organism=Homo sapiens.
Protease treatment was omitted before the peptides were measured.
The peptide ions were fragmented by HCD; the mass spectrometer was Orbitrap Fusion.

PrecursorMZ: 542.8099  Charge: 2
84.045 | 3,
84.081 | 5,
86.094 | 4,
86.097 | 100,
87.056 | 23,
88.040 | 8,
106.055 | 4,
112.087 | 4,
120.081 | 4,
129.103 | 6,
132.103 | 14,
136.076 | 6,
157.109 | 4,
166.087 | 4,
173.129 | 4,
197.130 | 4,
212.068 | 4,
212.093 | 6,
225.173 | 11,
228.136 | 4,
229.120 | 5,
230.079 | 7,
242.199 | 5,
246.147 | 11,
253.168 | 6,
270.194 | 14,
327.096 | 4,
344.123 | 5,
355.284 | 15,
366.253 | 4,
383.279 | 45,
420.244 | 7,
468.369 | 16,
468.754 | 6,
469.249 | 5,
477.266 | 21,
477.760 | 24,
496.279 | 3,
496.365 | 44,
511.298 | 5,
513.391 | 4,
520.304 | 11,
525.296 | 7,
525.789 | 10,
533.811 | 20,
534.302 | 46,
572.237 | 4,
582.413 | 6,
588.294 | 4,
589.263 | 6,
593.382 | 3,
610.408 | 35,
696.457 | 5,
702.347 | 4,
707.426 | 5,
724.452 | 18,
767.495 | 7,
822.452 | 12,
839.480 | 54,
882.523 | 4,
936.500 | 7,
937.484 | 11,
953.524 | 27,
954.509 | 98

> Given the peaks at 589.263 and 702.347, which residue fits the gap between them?
The gap is 113.084, which matches leucine or isoleucine (L/I), residue mass 113.084.

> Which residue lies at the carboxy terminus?
Leucine or isoleucine, symbol L/I.

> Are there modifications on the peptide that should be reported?
None to report.

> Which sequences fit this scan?
RLLLNNDNL [high]

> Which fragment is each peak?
{"86.097": "imm. L/I", "839.480": "b7", "534.302": "p-NH3 2+", "383.279": "b3", "496.365": "b4", "610.408": "b5", "953.524": "b8", "87.056": "imm. N", "477.266": "b8 2+", "533.811": "p-H2O 2+", "724.452": "b6", "468.369": "a4", "355.284": "a3", "132.103": "y1", "270.194": "b2", "822.452": "b7-NH3", "246.147": "y2", "88.040": "imm. D", "230.079": "int(ND)", "936.500": "b8-NH3", "420.244": "b7 2+", "253.168": "b2-NH3", "468.754": "b8-NH3 2+", "589.263": "y5", "582.413": "a5", "696.457": "a6", "229.120": "y2-NH3", "707.426": "b6-NH3", "242.199": "a2", "344.123": "int(NND)", "702.347": "y6", "228.136": "y2-H2O", "366.253": "b3-NH3", "112.087": "imm. R-NH3", "572.237": "y5-NH3", "593.382": "b5-NH3"}